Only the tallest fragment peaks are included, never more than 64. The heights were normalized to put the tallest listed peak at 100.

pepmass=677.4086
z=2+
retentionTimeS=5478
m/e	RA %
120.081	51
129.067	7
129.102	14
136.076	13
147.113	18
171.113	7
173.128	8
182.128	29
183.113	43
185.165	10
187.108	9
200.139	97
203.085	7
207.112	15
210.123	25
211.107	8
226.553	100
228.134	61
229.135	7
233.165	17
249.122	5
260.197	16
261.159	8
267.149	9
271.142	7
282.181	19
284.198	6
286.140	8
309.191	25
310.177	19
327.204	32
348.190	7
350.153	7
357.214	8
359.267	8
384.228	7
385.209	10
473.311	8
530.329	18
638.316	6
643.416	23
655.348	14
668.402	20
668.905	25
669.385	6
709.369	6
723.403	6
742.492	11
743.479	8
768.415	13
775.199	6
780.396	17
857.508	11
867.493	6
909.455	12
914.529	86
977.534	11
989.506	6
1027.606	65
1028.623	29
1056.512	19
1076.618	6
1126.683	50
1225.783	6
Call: QVVIGDVLGNVLK, 99%
Backbone bonds with an ion: 11 of 12
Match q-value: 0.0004
Source protein: Arginine--tRNA ligase (argS, A0ABX5QUM6)
Protein positions: 131-143
Taxon: Fervidobacterium changbaicum
Order not shown by the fragments: Q1-V2
Annotation: y1-18 at 129.102; y1 at 147.113; int IG at 171.113; a2 at 200.139; b2-18 at 210.123; b2-17 at 211.107; b2 at 228.134; y2 at 260.197; int GNV at 271.142; int IGD at 286.140; b3-18 at 309.191; b3-17 at 310.177; b3 at 327.204; y3 at 359.267; int VIGD at 385.209; y4 at 473.311; y5 at 530.329; y6 at 643.416; precursor-18(2+) at 668.402; precursor-17(2+) at 668.905; y7 at 742.492; y8 at 857.508; y9 at 914.529; b10-18 at 977.534; y10 at 1027.606; b11-18 at 1076.618; y11 at 1126.683

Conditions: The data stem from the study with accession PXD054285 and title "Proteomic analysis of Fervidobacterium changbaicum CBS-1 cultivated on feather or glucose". Sample organism: Fervidobacterium changbaicum. Experimental condition: strain: CBS-1; genome: CP026721. Enzyme: trypsin. Mass spectrometer: Orbitrap Exploris 480.